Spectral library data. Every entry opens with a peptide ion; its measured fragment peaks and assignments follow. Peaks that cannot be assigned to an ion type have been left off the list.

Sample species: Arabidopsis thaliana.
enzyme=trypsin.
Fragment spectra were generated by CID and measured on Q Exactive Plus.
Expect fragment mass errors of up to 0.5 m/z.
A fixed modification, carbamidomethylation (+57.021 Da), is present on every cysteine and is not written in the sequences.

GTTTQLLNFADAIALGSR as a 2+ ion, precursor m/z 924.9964
503.3 100 <y5>
1134.7 82 <y11>
1135.6 66 <y11 isotope>
1020.7 59 <y10>
687.4 56 <y7>
802.5 47 <y8>
1247.8 46 <y12>
1346.8 41 <b13>
1347.8 40 <b13 isotope>
1021.7 32 <y10 isotope>
319.2 22 <y3>
504.3 21 <y5 isotope>
1531.0 21 <b15>
432.2 20 <y4>
1360.8 17 <y13>
1329.7 16 <b13-NH3>
697.5 15 <b7-H2O>
688.5 15 <y7 isotope>
1512.8 15 <b15-H2O>
1162.7 13 <b11>
1417.8 12 <b14>
1163.6 12 <b11 isotope>
976.5 11 <b9>
1233.6 11 <b12>
803.5 11 <y8 isotope>
959.6 11 <b9-NH3>
1399.8 10 <b14-H2O>
Chance of being right: 0.99

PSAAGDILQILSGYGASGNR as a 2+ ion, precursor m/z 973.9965
981.5 100 <y10>
1222.7 94 <y12>
781.4 77 <y8>
1094.6 77 <y11>
1335.7 69 <y13>
1095.6 46 <y11 isotope>
982.5 42 <y10 isotope>
782.4 40 <y8 isotope>
724.3 40 <y7>
1336.8 39 <y13 isotope>
561.4 38 <y6>
499.3 36 <b6>
1079.7 30 <b11>
1449.8 29 <y14 isotope>
481.2 28 <b6-H2O>
725.4 27 <b8>
1448.9 26 <y14>
1166.7 25 <b12>
594.4 24 <b7-H2O>
1205.7 23 <b13-H2O or y12-NH3>
835.4 21 <b9-H2O>
707.4 18 <b8-H2O>
850.4 18 <y9-H2O>
612.3 18 <b7>
1621.9 17 <y16 isotope>
433.2 16 <y4>
1620.8 14 <y16>
1514.8 14 <b16>
562.4 11 <y6 isotope>
Chance of being right: 0.99